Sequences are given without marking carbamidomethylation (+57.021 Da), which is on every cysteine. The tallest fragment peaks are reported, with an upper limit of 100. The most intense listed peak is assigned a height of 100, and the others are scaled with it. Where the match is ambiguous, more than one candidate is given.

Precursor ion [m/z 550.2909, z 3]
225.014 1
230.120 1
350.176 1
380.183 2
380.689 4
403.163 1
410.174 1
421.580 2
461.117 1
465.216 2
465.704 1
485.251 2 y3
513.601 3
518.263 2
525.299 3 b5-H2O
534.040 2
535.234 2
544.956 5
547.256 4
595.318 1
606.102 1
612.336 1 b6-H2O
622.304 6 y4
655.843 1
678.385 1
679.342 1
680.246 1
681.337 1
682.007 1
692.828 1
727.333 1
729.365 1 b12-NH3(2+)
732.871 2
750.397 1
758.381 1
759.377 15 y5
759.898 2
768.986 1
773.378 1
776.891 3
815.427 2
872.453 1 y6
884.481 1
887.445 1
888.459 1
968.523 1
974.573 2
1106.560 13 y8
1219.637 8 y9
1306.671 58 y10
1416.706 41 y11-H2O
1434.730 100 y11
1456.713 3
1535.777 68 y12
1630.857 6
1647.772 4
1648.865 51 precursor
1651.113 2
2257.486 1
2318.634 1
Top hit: ITQSLSFIHHYFR, probability 99%
Modified residues: none; Molecular formula: C78H113N21O19; Explained intensity: 82%; Bond coverage: 9 of 12; Source protein: Man(5)GlcNAc(2)-PP-dolichol translocation protein RFT1 (Rft1, Q8C3B8); Location: 443-455; Organism: Mus musculus; Precursor neutral mass: 1647.851 Da; Stretches of unproven order: S6-F7, Y11-R13

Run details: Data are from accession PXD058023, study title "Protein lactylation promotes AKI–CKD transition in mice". Sample species: Mus musculus. Proteins were subjected to digestion with trypsin. For these measurements the instrument was timsTOF Pro. Note that fragments of known charge are reported as if singly charged.